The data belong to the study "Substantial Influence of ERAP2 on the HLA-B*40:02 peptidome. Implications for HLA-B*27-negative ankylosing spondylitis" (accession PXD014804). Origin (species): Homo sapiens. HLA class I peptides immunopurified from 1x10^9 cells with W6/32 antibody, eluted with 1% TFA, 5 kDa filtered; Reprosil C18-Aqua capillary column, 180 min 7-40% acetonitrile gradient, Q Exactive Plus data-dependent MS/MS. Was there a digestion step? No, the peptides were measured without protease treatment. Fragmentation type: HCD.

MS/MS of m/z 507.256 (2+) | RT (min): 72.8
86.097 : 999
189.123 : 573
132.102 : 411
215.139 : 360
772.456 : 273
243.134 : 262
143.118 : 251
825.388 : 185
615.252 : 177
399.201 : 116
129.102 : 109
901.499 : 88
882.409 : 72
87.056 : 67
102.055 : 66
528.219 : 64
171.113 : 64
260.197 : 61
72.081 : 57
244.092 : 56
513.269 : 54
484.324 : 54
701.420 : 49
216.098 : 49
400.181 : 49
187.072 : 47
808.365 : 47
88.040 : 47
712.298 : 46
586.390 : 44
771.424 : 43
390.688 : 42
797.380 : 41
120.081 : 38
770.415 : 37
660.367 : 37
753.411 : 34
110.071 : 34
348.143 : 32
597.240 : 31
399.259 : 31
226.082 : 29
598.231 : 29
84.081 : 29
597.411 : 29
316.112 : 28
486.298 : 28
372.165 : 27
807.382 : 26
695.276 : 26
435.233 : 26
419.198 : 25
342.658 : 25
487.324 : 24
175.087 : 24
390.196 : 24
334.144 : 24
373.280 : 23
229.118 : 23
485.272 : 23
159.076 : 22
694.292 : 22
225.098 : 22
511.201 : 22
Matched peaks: 86.10: immonium L/I, 189.12: y2, 132.10: y1, 825.39: b7, 615.25: b5, 882.41: b8, 87.06: a1, 102.06: immonium E, 528.22: b4, 171.11: y2-H2O, 244.09: b2, 216.10: a2, 808.37: b7-NH3, 712.30: b6, 120.08: immonium F, 770.42: y7, 110.07: immonium H, 348.14: b6-NH3²⁺, 597.24: b5-H2O, 399.26: y4, 226.08: b2-H2O, 372.17: int. FHS, 807.38: b7-H2O, 695.28: b6-NH3, 435.23: int. HSPI, 694.29: b6-H2O, 225.10: int. HS
Putative peptide: NEFHSPIGL
Match confidence: 0.99
Modifications: none
Calculated mass: 1012.4978 Da
Explained intensity: 56%
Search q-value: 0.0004
Taxon: Homo sapiens
Measured neutral mass: 1012.497 Da
Residues whose order the peaks leave open: N1-E2, F3-H4
Likely co-fragmented peptide: LEADVNIKL, charge 2, m/z 507.80; its peaks: 243.13: b2, 260.20: y2, 373.28: y3, 487.32: y4, 586.39: y5, 701.42: y6, 772.46: y7, 901.50: y8